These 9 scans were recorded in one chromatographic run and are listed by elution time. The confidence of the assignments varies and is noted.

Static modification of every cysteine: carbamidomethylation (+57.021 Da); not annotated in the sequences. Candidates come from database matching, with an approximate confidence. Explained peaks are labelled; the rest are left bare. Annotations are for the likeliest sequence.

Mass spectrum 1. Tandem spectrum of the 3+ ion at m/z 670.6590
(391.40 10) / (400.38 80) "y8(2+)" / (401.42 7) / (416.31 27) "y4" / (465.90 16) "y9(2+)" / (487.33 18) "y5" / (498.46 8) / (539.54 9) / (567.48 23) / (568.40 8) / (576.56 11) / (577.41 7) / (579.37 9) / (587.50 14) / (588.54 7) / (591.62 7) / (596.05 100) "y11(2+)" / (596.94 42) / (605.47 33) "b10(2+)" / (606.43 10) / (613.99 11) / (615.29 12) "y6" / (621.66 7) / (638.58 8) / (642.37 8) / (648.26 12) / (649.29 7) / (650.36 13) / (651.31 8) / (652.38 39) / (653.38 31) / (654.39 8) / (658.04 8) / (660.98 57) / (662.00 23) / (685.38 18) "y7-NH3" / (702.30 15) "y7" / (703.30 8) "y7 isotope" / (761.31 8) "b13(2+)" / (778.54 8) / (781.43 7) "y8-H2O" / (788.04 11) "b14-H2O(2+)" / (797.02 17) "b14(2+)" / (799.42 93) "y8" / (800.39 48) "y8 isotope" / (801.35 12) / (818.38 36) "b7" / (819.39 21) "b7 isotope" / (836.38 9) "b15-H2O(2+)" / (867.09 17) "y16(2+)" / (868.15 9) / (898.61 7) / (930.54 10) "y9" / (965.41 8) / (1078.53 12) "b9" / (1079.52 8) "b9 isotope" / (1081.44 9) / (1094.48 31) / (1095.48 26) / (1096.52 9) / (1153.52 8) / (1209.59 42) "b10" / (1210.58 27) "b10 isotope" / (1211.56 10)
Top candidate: FKSPQTEPYMPSQAPGSR picked at isotope +2
Assignment confidence: firm, 99%
Also possible: none in contention
From protein: ATP-dependent Clp protease proteolytic subunit (CHLRE_12g500950v5, A8IJ60) | Measured neutral mass: 2008.955 Da (M+2 peak) | Order not shown by the fragments: F1-K2, S3-E7, P8-Y9, P15-R18

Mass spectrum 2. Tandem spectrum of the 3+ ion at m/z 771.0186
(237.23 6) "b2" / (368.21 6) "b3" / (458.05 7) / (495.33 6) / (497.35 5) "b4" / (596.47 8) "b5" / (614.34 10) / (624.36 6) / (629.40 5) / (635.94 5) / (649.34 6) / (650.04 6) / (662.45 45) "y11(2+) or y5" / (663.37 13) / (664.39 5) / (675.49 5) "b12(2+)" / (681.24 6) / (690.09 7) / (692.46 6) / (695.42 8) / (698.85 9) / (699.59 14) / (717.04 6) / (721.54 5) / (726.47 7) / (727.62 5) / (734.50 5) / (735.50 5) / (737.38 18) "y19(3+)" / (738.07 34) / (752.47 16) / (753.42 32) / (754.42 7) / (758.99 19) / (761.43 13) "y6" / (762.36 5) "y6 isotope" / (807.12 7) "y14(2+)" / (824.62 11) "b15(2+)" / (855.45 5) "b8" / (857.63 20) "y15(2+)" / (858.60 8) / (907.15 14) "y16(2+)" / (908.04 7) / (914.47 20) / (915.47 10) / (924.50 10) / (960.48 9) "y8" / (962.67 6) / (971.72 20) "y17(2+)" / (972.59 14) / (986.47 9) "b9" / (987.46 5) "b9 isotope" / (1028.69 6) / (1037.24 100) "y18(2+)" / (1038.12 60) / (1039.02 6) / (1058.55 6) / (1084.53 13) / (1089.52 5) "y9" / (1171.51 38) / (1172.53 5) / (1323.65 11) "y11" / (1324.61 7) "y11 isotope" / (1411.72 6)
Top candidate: VHMEVTSAMPHEAQVPECEK picked at isotope +2
Assignment confidence: firm, 99%
Also possible: none in contention
From protein: Apple domain-containing protein (CHLRE_09g397623v5, A0A2K3DEP4) | Measured neutral mass: 2310.034 Da (M+2 peak) | Order not shown by the fragments: S7-A8, P10-H11, A13-Q14, P16-K20

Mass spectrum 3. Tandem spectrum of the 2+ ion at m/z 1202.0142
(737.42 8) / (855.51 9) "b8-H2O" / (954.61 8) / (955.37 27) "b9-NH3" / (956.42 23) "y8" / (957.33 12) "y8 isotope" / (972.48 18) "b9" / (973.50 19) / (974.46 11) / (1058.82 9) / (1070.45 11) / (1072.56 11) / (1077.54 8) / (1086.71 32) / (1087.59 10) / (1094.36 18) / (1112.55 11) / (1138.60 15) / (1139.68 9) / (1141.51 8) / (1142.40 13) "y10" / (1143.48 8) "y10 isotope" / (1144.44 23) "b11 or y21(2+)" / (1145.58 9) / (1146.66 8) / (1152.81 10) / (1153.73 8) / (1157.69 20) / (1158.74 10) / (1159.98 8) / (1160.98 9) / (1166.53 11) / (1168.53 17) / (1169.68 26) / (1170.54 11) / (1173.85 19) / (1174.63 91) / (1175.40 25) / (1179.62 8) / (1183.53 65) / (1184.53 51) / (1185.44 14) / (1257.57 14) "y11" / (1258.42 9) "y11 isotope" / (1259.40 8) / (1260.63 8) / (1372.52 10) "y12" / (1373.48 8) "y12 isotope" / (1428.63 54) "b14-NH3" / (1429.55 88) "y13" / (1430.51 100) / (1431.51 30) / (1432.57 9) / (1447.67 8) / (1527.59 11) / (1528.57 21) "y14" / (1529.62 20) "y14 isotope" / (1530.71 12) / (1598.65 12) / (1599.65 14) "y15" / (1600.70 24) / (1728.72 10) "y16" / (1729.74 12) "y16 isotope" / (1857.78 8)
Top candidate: LTAQMQEAVGDDADSMQ[Deamidated]EAM[Oxidation]SR picked at isotope +2
Assignment confidence: tentative, 40%
Also possible: LTAQMQEAVGDDADSMQEAM[Oxidation]SR picked at isotope +3, speculative, 30%; LTAQMQEAVGDDADSM[Oxidation]QEAMSR picked at isotope +3, speculative, 20%
From protein: Uncharacterized protein (CHLRE_12g510000v5, A0A2K3D2N5) | Measured neutral mass: 2402.014 Da (M+2 peak)

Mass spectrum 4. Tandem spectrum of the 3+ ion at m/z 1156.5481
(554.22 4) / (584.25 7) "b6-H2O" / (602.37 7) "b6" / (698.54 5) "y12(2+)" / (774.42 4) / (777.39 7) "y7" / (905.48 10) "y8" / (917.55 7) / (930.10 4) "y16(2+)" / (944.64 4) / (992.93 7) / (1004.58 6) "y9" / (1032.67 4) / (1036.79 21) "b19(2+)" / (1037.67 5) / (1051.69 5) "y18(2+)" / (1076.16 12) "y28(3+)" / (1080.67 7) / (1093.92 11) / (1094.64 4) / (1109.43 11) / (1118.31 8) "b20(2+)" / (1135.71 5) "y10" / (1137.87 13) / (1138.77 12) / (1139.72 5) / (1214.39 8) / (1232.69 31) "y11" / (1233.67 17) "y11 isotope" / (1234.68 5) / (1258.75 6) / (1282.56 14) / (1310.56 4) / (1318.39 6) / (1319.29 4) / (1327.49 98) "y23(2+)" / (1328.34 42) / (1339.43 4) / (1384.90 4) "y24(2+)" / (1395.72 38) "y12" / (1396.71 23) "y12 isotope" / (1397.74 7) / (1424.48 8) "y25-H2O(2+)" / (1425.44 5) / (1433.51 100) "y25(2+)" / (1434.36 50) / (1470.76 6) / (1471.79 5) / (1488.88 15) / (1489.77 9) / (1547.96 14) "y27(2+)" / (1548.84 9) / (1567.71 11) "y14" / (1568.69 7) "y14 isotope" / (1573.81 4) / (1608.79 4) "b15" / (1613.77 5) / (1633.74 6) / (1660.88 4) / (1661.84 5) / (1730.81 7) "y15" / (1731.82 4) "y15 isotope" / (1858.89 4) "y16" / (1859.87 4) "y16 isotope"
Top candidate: AAVMTQPDPEDPLKDKYGDYPMVQSQGQTTR picked at isotope +1
Assignment confidence: firm, 99%
Also possible: none in contention
From protein: aspartate--tRNA ligase (CHLRE_06g279150v5, A8J1X8) | Measured neutral mass: 3466.622 Da (M+1 peak) | Order not shown by the fragments: A1-V3, T5-Q6, P9-L13, K14-D15, G18-D19, S25-R31

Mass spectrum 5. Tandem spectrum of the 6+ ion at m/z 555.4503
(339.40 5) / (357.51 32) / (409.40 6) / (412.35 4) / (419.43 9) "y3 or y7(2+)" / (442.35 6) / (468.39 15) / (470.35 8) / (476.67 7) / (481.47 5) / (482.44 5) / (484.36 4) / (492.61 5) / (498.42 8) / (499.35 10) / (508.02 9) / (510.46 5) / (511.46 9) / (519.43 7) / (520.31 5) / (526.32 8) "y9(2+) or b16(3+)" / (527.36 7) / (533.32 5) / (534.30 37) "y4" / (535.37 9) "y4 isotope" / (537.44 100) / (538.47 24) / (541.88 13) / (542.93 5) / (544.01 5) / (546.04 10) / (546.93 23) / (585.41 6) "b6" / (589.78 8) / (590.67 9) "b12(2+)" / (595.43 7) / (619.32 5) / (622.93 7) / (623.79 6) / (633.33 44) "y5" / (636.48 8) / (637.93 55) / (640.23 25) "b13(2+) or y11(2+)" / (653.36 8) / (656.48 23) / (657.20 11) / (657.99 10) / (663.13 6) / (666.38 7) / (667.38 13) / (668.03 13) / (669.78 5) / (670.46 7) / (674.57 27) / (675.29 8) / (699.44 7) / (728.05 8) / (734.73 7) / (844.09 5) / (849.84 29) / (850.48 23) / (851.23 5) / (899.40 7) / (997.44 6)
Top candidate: MSGGDHLHSGTVVGKLEGEREVTLGFVDLMR picked at isotope +1
Assignment confidence: speculative, 30%
Also possible: something unlisted, fair, 70%
Measured neutral mass: 3326.658 Da (M+1 peak)

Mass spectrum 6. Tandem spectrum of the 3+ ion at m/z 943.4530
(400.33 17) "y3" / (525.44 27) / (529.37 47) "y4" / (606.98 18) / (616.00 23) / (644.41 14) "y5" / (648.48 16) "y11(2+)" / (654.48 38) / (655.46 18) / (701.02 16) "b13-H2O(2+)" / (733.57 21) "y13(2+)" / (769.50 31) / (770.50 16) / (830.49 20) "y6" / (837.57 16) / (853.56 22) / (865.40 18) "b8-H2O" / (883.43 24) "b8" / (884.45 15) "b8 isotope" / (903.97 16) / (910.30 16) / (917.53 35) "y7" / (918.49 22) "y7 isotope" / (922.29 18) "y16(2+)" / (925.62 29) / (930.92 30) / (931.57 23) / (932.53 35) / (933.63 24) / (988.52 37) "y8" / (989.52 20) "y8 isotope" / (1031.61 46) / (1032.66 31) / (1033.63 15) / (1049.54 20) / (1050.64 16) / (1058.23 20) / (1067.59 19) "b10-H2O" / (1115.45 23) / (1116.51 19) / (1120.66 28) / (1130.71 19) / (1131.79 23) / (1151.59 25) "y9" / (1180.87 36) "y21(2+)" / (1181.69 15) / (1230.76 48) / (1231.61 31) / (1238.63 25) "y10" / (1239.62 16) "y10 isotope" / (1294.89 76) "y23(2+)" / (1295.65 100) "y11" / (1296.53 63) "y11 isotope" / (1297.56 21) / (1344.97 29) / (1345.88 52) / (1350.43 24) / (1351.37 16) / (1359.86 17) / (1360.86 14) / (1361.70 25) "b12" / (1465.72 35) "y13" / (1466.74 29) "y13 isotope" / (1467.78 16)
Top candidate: HTEVMDAVTTYLGLGSYASWDEPKR picked at isotope +2
Assignment confidence: firm, 99%
Also possible: none in contention
Measured neutral mass: 2827.337 Da (M+2 peak) | Order not shown by the fragments: H1-T2, E3-V4, M5-V8, T10-L12, G13-L14, P23-R25

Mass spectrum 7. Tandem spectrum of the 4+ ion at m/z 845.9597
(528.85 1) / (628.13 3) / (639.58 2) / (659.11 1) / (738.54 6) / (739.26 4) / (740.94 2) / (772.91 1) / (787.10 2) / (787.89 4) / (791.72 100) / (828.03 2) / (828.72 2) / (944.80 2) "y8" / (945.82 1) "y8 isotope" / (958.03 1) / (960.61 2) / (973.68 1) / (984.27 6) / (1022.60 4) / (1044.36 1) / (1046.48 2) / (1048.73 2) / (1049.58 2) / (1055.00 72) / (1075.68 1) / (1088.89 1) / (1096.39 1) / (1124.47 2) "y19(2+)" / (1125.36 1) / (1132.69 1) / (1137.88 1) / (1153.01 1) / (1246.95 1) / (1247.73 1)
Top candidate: AFPDAYVRLVAFDNQKQVQIMGFLVQRPK picked at isotope +2
Assignment confidence: speculative, 30%
Also possible: AFPDAYVRLVAFDN[Deamidated]QKQVQIMGFLVQRPK picked at isotope +1, speculative, 20%; AFPDAYVRLVAFDNQKQ[Deamidated]VQIMGFLVQRPK picked at isotope +1, speculative, 15%; AFPDAYVRLVAFDNQKQVQ[Deamidated]IMGFLVQRPK picked at isotope +1, speculative, 10%; something unlisted, speculative, 25%
Deamidation and a 13C precursor both add about 1 Da.
Measured neutral mass: 3379.810 Da (M+2 peak)

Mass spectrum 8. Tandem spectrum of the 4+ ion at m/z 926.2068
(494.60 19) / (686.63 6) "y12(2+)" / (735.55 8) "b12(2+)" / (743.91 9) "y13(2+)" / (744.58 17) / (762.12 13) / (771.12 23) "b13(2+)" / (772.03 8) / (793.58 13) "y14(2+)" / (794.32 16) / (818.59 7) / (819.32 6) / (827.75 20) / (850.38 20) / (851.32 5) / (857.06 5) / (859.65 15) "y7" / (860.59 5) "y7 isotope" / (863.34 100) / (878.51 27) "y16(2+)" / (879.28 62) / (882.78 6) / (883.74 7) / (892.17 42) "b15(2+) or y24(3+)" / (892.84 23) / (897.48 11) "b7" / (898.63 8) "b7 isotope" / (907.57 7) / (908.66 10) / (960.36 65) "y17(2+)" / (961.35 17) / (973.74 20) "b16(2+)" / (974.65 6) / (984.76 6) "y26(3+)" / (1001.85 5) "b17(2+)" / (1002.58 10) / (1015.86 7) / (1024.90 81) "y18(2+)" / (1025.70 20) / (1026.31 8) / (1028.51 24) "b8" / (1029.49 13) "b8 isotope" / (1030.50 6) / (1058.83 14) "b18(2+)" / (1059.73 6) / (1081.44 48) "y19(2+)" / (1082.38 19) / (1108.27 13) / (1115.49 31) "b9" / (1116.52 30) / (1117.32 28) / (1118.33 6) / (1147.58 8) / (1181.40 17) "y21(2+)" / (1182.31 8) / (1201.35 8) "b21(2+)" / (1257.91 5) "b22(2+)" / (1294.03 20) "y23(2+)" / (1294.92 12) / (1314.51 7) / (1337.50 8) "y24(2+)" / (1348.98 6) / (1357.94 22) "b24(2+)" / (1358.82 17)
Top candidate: DTDRDFFMSPQEAIEYGLVDAIISKPQMLQSR picked at isotope +1
Assignment confidence: good, 90%
Also possible: DTDRDFFMSPQ[Deamidated]EAIEYGLVDAIISKPQMLQSR, speculative, 10%
Deamidation and a 13C precursor both add about 1 Da.
From protein: ATP-dependent Clp protease proteolytic subunit (CHLRE_12g486100v5, A8IL21) | Measured neutral mass: 3700.798 Da (M+1 peak) | Order not shown by the fragments: D1-F6, P10-Q11, I23-S24, P26-R32

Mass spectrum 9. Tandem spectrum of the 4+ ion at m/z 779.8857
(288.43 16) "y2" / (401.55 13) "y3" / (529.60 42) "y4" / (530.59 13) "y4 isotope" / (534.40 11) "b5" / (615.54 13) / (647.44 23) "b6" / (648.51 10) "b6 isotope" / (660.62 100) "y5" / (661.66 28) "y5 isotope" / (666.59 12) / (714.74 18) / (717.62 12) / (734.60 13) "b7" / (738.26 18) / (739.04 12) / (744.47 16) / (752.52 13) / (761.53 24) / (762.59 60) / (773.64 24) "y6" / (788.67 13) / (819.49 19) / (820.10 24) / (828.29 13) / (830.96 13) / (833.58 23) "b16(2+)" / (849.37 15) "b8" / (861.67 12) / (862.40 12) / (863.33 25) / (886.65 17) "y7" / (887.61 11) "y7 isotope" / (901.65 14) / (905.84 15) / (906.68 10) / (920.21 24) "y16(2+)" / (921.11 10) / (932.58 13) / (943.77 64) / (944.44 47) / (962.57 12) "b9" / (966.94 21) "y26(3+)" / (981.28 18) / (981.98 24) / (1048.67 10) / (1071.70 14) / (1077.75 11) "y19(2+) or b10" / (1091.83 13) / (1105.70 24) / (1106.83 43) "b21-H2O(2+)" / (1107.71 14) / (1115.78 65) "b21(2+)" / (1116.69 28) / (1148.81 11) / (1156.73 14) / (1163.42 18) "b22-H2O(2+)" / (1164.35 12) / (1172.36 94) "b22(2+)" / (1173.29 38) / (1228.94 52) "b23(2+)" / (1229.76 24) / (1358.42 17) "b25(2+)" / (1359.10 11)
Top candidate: AFDEAISDLDSLGEDSYKDSALIMQLLR picked at isotope +1
Assignment confidence: firm, 99%
Also possible: none in contention
From protein: 14-3-3-like protein (erb14, Q7X7A7) | Measured neutral mass: 3115.514 Da (M+1 peak) | Order not shown by the fragments: A1-F2, D3-A5, D10-L12, G13-S16, Y17-A21, L27-R28

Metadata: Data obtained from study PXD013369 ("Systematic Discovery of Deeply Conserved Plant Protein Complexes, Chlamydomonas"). Sample origin: Chlamydomonas reinhardtii. Experimental condition: run type: fraction series; material: whole cells; fraction: 50. Protein digestion was performed with trypsin. The fragmentation method was CID. Low-resolution MS/MS; allow 0.5 m/z on fragment masses.